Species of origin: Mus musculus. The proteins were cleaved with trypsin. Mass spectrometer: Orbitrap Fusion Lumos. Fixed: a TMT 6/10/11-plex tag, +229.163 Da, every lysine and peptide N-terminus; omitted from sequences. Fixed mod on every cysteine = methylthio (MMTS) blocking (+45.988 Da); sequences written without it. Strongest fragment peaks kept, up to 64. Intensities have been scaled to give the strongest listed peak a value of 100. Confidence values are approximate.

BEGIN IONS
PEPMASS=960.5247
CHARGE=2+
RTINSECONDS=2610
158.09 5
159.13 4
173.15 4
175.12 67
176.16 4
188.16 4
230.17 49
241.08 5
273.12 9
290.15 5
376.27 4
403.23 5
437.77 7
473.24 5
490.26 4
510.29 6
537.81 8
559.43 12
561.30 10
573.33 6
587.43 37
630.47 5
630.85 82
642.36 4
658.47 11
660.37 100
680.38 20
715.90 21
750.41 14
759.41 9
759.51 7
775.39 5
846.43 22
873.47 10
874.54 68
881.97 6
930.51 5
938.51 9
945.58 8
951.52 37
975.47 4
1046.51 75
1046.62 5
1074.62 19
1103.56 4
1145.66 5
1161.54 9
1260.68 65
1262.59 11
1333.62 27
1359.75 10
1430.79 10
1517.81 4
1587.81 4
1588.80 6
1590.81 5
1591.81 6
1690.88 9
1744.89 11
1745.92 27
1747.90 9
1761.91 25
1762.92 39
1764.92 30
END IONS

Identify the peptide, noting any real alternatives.
KATDAEADVASLN[Deamidated]R
P(correct): 0.99

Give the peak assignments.
175.12 y1 | 290.15 y2 | 403.23 y3 | 490.26 y4 | 561.30 y5 | 660.37 y6 | 775.39 y7 | 846.43 y8 | 975.47 y9 | 1046.51 y10 | 1161.54 y11 | 1262.59 y12 | 1333.62 y13 | 587.43 b1 | 658.47 b2 | 759.51 b3 | 874.54 b4 | 945.58 b5 | 1074.62 b6 | 1145.66 b7 | 573.33 b7++ | 1260.68 b8 | 630.85 b8++ | 1359.75 b9 | 680.38 b9++ | 1430.79 b10 | 715.90 b10++ | 1517.81 b11 | 759.41 b11++ | 1745.92 b13 | 873.47 b13++ | 158.09 y1-NH3 | 273.12 y2-NH3 | 473.24 y4-NH3 | 642.36 y6-H2O | 750.41 b11-H2O++ | 559.43 a1 | 630.47 a2 | 1046.62 a6 | 951.52 parent-H2O++ | 230.17 tag ion

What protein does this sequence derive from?
Tropomyosin beta chain (Tpm2, P58774), residues 77 to 90; it is shared, with other genes numbering 1.

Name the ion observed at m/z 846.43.
Ion: y8. m/z: 846.43. Corresponds to the last 8 residues (ADVASLNR), charge 1+.

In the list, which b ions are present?
b1, b2, b3, b4, b5, b6, b7, b8, b9, b10, b11 and b13.